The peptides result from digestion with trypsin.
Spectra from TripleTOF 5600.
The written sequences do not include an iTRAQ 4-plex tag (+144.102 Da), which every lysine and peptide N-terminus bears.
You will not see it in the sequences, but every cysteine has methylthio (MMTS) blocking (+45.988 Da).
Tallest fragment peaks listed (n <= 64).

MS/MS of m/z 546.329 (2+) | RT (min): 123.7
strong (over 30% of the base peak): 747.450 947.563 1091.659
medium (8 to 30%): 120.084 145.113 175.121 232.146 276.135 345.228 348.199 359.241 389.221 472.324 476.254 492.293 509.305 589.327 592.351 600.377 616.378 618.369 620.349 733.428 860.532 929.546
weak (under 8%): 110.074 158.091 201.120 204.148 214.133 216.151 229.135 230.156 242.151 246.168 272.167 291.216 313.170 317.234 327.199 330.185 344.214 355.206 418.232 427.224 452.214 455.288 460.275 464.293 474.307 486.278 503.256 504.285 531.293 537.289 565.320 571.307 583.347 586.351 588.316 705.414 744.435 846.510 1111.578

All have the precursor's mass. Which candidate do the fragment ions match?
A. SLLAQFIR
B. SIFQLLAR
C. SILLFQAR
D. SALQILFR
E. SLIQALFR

Option B. Matched b and y ions: 4 for A, 11 for B, 5 for C, 2 for D and 4 for E.

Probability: 99%
Explained peaks: 120.084 [imm(F)], 158.091 [y1-NH3], 175.121 [y1], 204.148 [a1], 317.234 [a2], 345.228 [b2], 359.241 [y3], 389.221 [internal IFQ], 464.293 [a3], 472.324 [y4], 492.293 [b3], 583.347 [y5-NH3], 600.377 [y5], 620.349 [b4], 733.428 [b5], 747.450 [y6], 846.510 [b6], 860.532 [y7]